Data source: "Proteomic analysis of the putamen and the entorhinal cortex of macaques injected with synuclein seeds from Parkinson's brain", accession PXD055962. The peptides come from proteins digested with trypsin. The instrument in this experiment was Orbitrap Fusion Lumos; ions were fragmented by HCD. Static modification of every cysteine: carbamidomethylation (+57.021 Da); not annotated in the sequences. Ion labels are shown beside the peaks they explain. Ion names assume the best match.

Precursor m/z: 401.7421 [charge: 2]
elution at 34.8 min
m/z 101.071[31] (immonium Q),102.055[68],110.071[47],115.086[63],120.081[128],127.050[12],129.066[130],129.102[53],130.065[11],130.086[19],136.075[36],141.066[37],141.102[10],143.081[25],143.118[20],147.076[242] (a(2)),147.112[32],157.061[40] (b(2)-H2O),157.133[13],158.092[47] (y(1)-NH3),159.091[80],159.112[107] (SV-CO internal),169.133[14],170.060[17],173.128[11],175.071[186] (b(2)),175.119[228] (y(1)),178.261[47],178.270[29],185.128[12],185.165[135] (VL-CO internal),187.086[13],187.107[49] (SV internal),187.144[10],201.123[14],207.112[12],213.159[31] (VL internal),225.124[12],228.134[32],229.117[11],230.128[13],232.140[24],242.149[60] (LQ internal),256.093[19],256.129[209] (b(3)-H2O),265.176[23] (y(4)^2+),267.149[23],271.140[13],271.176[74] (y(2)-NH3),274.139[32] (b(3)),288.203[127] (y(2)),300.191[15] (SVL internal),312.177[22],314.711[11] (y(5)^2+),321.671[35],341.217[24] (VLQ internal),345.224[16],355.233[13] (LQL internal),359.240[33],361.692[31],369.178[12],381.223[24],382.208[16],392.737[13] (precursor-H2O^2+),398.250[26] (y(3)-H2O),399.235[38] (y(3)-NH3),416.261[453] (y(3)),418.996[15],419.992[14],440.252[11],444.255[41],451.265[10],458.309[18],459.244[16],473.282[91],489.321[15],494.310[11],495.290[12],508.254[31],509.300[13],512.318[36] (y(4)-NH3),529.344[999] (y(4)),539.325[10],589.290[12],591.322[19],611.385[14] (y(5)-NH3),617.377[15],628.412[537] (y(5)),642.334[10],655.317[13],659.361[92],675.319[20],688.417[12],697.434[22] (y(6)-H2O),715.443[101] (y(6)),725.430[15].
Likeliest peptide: SSVLQLR [confident]
Modified residues: none | Formula: C34H63N11O11 | Calculated mass: 801.4709 Da | Intensity explained: 68% | Protein: Neuronal pentraxin 1 (NPTX1, A0A8I5R531) | Position in protein: 56-62 | Precursor neutral mass: 801.470 Da | Residues whose order the peaks leave open: none